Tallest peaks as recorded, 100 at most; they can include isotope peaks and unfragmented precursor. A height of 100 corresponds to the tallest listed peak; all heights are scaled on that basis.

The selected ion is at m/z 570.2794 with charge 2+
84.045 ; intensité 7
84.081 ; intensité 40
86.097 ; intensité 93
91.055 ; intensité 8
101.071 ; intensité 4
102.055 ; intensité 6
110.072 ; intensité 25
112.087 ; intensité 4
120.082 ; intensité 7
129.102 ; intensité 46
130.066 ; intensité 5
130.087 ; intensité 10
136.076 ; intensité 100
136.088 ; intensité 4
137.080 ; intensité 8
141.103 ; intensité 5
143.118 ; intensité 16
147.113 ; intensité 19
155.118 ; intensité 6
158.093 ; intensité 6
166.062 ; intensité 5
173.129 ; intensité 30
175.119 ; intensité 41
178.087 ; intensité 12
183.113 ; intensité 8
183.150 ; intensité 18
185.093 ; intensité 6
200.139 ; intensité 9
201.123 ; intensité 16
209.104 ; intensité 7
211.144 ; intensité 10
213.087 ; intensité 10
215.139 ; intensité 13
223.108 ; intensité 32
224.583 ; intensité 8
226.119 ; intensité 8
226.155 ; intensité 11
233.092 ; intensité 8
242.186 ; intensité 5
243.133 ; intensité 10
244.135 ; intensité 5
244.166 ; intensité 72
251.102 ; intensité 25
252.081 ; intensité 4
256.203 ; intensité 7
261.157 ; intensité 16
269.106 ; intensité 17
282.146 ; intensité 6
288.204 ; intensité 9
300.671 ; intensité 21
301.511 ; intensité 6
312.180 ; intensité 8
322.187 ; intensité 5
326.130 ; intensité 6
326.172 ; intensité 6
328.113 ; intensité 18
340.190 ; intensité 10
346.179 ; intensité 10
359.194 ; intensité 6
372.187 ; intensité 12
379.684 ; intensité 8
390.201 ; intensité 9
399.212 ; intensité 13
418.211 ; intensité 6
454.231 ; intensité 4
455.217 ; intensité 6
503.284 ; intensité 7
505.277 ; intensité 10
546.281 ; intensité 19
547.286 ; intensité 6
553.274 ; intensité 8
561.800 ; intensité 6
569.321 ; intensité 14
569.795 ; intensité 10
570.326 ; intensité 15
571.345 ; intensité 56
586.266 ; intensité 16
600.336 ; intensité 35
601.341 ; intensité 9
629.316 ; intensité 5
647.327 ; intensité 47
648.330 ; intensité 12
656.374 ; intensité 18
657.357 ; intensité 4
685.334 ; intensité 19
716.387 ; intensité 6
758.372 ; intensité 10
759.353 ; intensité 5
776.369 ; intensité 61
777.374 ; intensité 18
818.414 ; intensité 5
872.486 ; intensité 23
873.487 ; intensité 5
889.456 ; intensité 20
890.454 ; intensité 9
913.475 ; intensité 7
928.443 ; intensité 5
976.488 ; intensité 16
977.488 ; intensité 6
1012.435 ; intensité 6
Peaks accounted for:
175.119,y1
312.180,y2
399.212,y3
546.281,y4
647.327,y5
776.369,y6
889.456,y7
976.488,y8
251.102,b2
158.093,y1-17
629.316,y5-18
759.353,y6-17
379.684,y6-18^2+
233.092,b2-18
346.179,b3-18
223.108,a2
173.129,int(SL-28)
183.113,int(SL-18)
201.123,int(SL)
215.139,int(LE-28)
243.133,int(LE)
84.045,imm(E-18)
86.097,imm(L/I)
102.055,imm(E)
110.072,imm(H)
112.087,imm(R-17)
120.082,imm(F)
136.076,imm(Y)
137.080,imm(Y) isotope
547.286,y4 isotope
648.330,y5 isotope
777.374,y6 isotope
890.454,y7 isotope
977.488,y8 isotope
Top hit: YSLETFSHR (0.50) or YSIETFSHR (0.50)
Observed mass: 1138.544 Da

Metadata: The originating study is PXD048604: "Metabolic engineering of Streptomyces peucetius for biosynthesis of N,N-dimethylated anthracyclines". The sample comes from Streptomyces peucetius subsp. caesius. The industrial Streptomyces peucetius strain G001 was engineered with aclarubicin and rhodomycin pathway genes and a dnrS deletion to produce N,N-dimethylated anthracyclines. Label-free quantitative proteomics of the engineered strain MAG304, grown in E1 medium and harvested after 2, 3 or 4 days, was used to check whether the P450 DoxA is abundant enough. The protease here was trypsin. Instrument used: Q Exactive HF. Fragmentation used: HCD.